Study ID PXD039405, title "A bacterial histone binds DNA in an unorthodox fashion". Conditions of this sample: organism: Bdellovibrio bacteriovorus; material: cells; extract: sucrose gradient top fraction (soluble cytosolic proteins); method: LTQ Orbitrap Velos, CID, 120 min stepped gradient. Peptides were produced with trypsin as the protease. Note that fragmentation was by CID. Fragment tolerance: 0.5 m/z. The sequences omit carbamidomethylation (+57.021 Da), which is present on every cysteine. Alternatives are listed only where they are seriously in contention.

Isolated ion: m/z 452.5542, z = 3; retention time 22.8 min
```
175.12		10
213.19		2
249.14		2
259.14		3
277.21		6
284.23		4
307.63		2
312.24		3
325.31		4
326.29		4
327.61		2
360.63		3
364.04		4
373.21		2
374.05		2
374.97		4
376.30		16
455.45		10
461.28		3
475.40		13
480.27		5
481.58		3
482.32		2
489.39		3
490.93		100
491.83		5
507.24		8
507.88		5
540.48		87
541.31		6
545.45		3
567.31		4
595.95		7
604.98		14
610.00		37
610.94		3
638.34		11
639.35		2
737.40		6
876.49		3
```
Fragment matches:
175.12 y(1)+
249.14 a(2)+
259.14 b(2)-H2O+
277.21 b(2)+
325.31 y(3)-H2O+
376.30 b(3)+ or y(6)++
455.45 y(8)++
490.93 y(9)++
507.24 b(9)++
540.48 y(10)++
604.98 y(11)++
Proposed peptide: M[+15.9949]EVASAHRDPAR 99%
Modified residues: oxidation on M1 | Molecular formula: C54H90N20O19S | Calculated monoisotopic mass: 1354.6412 Da | Source protein: Phosphoribosylaminoimidazole carboxylase (B9G79_04225, A0A1Z3N5T4) | Observed mass: 1354.641 Da | Order not shown by the fragments: S5-D9, P10-A11